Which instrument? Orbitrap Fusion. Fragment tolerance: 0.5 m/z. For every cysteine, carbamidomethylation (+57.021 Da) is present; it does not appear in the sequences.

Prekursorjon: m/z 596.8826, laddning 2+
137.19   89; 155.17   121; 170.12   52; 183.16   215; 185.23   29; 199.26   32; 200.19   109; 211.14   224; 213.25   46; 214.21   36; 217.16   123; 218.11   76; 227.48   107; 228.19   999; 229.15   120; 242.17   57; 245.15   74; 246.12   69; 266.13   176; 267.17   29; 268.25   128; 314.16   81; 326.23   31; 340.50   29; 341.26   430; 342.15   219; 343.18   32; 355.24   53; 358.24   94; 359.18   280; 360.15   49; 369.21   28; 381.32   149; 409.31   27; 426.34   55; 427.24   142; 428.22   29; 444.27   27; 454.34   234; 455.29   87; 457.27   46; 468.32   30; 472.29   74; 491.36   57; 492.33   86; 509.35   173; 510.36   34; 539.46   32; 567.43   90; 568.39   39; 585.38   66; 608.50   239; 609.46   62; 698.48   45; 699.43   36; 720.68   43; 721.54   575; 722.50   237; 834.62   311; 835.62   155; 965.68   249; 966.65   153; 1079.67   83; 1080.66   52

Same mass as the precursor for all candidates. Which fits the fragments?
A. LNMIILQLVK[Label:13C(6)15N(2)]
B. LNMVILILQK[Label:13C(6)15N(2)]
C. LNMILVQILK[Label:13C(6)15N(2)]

Option C. How many b and y ions match? 11 for A, 7 for B and 13 for C.

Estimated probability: 0.99
Marked peaks: 155.17 = y1, 268.25 = y2, 381.32 = y3, 509.35 = y4, 608.50 = y5, 721.54 = y6, 834.62 = y7, 965.68 = y8, 1079.67 = y9, 228.19 = b2, 359.18 = b3, 472.29 = b4, 585.38 = b5, 137.19 = y1-H2O, 491.36 = y4-H2O, 492.33 = y4-NH3, 211.14 = b2-NH3, 341.26 = b3-H2O, 454.34 = b4-H2O, 567.43 = b5-H2O, 200.19 = a2, 444.27 = a4, 360.15 = b3+i, 510.36 = y4+i, 609.46 = y5+i, 722.50 = y6+i, 835.62 = y7+i, 966.65 = y8+i, 1080.66 = y9+i